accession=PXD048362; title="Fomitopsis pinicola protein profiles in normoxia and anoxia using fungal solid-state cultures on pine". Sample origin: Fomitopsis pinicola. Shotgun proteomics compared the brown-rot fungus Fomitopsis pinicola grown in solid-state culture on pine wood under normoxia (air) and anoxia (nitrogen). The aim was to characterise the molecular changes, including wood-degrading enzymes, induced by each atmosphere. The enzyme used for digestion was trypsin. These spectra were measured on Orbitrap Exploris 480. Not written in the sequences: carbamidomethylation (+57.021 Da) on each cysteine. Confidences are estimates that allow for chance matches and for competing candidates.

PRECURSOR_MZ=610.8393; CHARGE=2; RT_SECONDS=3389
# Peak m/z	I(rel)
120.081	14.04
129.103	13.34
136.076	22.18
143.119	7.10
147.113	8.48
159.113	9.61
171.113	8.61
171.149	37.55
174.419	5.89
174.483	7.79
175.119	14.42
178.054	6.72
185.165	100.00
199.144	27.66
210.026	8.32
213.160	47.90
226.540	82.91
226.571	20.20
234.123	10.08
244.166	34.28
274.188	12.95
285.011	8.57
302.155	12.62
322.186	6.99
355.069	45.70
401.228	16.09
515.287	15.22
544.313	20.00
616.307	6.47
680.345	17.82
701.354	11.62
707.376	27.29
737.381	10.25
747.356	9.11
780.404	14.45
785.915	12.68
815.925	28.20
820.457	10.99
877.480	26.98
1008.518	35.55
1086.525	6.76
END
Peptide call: IVMGLYGGSVPK
Certainty: secure, 99%
Lower-ranked matches: n/a
Modified residues: none; Chemical formula: C56H93N13O15S; Calculated monoisotopic mass: 1219.6635 Da; Matched intensity: 46%; Bonds covered: 7 of 11; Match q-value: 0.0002; From protein: Peptidyl-prolyl cis-trans isomerase (FOMPIDRAFT_1013814, S8G408); Neutral mass: 1219.664 Da
Assigned peaks:
mz,ion
129.103,y1-H2O
136.076,imm Y
143.119,internal-GL-CO
147.113,y1
171.113,internal-GL
185.165,a2
213.160,b2
244.166,y2
302.155,internal-MGL
401.228,b4
544.313,y6
707.376,y7
820.457,y8
877.480,y9
1008.518,y10